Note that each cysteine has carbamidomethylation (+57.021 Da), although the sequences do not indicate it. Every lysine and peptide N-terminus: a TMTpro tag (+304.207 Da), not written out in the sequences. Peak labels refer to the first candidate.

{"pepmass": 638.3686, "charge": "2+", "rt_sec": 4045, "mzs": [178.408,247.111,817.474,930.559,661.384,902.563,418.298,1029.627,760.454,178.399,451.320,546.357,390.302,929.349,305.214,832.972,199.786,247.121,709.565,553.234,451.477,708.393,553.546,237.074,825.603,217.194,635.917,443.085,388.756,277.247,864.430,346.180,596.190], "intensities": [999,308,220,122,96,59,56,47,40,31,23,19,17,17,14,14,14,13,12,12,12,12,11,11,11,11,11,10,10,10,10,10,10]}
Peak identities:
y2+ +PM: 247.111
y3+ +V: 346.180
b1+ +I: 418.298
b2+ +Q: 546.357
b3+ +D: 661.384
b4+ +V: 760.454
b5+ +G: 817.474
b6+ +L: 930.559
b7+ +V: 1029.627
a1+: 390.302
a6+: 902.563
intact tag: 305.214
Sequence: IQDVGLVPM
How sure: 0.99
Calculated mass: 1274.7229 Da
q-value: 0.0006
From protein: Large ribosomal subunit protein bL12m (MRPL12, P52815)
Termini: one end was not made by the enzyme
Order not shown by the fragments: P8-M9

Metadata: Sample origin: Homo sapiens. Digested with trypsin. The measurements used Orbitrap Fusion Lumos as the mass spectrometer and HCD for fragmentation.